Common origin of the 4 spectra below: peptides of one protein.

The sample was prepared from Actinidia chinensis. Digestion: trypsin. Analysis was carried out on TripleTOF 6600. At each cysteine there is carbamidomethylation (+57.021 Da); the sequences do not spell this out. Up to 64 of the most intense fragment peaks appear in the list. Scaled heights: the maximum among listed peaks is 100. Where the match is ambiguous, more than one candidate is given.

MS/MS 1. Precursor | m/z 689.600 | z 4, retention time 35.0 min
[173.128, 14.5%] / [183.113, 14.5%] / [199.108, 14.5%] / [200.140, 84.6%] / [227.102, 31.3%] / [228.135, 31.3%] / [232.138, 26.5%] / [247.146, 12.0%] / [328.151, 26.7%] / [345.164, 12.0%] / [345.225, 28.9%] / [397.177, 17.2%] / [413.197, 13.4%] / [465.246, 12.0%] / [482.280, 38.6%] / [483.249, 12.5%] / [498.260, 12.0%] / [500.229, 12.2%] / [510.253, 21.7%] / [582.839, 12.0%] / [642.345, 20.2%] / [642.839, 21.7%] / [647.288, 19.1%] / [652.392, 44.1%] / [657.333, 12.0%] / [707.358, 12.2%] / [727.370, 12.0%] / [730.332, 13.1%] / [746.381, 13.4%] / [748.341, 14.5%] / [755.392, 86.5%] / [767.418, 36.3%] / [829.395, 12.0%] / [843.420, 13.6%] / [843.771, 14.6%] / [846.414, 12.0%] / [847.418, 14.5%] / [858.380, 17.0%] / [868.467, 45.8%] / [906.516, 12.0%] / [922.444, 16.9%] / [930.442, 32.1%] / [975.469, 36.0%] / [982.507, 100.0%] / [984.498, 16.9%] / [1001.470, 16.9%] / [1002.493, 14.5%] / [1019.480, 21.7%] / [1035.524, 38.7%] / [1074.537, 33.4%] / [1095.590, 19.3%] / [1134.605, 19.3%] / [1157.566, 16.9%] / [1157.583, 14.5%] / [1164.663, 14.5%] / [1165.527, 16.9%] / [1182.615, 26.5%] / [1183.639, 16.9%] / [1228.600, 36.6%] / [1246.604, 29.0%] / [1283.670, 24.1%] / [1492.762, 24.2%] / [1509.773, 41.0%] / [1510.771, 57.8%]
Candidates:
#1 NLSFQHFTVTAPETSINTDGIHIGR, 99%
Labelled peaks:
199.11 internal PE-CO
200.14 a2
227.10 internal PE
228.14 b2
232.14 y2
328.15 internal PET
345.23 y3
413.20 internal FQH
482.28 y4
483.25 y9-NH3++
642.35 y12++
652.39 y6
746.38 y14-H2O++
755.39 y14++
767.42 y7
843.42 y23+++
868.47 y8
975.47 b8
982.51 y9
1074.54 b9
1095.59 y10
1157.57 b10-H2O
1182.62 y11
1228.60 b11-H2O
1246.60 b11
1283.67 y12
1492.76 y14-NH3
1509.77 y14
1510.77 y14 isotope

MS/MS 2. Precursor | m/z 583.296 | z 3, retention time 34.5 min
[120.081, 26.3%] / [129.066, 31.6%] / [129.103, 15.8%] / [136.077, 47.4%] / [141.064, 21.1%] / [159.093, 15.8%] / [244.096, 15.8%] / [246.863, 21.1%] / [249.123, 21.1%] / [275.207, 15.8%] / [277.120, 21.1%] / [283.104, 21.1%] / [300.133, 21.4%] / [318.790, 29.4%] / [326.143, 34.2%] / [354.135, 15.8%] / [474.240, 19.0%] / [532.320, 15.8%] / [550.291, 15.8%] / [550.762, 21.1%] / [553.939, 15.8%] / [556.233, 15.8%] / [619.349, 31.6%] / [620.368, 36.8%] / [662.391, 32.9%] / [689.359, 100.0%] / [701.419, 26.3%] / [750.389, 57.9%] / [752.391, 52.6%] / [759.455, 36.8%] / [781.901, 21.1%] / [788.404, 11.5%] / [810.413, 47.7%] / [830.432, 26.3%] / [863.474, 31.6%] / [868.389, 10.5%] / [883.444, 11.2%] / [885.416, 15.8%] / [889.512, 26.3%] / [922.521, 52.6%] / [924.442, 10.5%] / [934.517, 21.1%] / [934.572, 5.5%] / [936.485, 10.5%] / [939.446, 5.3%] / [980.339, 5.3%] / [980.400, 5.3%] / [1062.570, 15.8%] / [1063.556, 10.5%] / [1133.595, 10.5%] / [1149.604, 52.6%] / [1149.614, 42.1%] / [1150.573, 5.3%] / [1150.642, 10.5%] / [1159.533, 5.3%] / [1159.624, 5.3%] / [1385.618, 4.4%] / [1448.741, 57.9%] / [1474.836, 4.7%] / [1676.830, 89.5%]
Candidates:
#1 AGGNADISQALMSAWKK, 99%
Labelled peaks:
129.07 b2
129.10 y1-H2O
159.09 immonium W
275.21 y2
283.10 b4-NH3
300.13 b4
354.14 b5-NH3
532.32 y4
619.35 y5
689.36 y12++
750.39 y6
781.90 y14++
810.41 y15++
863.47 y7
868.39 b10-NH3
885.42 b10
934.52 y8
1062.57 y9
1149.60 y10
1448.74 y13
1676.83 y16

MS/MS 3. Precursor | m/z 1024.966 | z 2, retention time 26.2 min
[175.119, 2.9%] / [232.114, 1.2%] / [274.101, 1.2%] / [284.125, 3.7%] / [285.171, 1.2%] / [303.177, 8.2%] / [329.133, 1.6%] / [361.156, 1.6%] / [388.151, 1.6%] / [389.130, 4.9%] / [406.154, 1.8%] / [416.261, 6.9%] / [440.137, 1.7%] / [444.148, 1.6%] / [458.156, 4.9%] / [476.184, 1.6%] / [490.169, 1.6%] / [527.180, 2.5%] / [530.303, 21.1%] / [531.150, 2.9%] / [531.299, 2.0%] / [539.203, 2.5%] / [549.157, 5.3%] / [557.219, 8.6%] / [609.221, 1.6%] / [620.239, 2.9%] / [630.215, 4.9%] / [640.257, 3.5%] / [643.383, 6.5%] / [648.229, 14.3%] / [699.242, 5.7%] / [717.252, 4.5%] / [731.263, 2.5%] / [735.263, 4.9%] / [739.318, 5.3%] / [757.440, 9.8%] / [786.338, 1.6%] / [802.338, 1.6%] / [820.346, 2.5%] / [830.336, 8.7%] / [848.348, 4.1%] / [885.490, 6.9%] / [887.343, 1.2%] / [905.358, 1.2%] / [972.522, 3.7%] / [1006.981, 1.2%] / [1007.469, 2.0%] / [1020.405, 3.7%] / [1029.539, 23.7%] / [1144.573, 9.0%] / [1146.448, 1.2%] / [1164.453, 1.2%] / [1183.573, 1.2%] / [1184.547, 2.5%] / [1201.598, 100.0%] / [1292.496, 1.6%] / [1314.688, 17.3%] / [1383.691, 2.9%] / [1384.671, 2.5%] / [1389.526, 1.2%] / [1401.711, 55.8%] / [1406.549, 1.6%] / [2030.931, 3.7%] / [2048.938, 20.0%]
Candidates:
#1 TGDDCVSIGDGSQNINIQR, 99%
Labelled peaks:
175.12 y1
274.10 b3
303.18 y2
389.13 b4
416.26 y3
530.30 y4
531.15 b5-H2O
549.16 b5
620.24 a6
630.22 b6-H2O
643.38 y5
648.23 b6
717.25 b7-H2O
735.26 b7
757.44 y6
820.35 a8
830.34 b8-H2O
848.35 b8
885.49 y7
887.34 b9-H2O
905.36 b9
972.52 y8
1020.41 b10
1029.54 y9
1144.57 y10
1146.45 b12-H2O
1164.45 b12
1183.57 y11-H2O
1184.55 y11-NH3
1201.60 y11
1292.50 b13
1314.69 y12
1383.69 y13-H2O
1384.67 y13-NH3
1389.53 b14-NH3
1401.71 y13
1406.55 b14
2048.94 precursor

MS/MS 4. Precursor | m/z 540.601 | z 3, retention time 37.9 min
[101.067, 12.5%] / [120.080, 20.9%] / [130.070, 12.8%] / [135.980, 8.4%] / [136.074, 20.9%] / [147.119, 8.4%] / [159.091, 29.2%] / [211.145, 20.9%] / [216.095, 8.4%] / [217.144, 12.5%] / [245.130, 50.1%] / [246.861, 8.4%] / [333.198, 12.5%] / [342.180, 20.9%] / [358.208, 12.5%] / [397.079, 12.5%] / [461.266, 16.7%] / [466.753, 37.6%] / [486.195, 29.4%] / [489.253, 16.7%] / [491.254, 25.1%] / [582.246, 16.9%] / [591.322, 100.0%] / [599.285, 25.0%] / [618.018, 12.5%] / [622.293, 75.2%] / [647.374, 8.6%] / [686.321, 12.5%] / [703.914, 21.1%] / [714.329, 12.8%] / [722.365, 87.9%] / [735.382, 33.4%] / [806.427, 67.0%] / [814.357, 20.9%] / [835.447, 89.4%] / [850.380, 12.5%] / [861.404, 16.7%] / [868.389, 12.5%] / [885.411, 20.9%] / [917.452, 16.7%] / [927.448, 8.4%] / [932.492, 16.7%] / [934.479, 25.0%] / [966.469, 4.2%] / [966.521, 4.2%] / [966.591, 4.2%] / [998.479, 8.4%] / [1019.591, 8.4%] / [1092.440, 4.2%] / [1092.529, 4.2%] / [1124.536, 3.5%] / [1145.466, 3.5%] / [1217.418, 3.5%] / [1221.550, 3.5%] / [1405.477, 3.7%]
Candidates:
#1 AGGNADISQALMSAWK, 99%
Labelled peaks:
159.09 immonium W
333.20 y2
486.20 b6
491.25 y4
582.25 b7-NH3
599.29 b7
622.29 y5
686.32 b8
735.38 y6
806.43 y7
814.36 b9
868.39 b10-NH3
885.41 b10
917.45 y8-NH3
934.48 y8
998.48 b11

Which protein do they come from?
Exopolygalacturonase (CEY00_Acc13599, A0A2R6QWH7).

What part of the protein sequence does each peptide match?
AGGNADISQALMSAWK (34-49), AGGNADISQALMSAWKK (34-50), NLSFQHFTVTAPETSINTDGIHIGR (177-201), TGDDCVSIGDGSQNINIQR (214-232).

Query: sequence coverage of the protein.
In residues: 61 of 399, or 15%.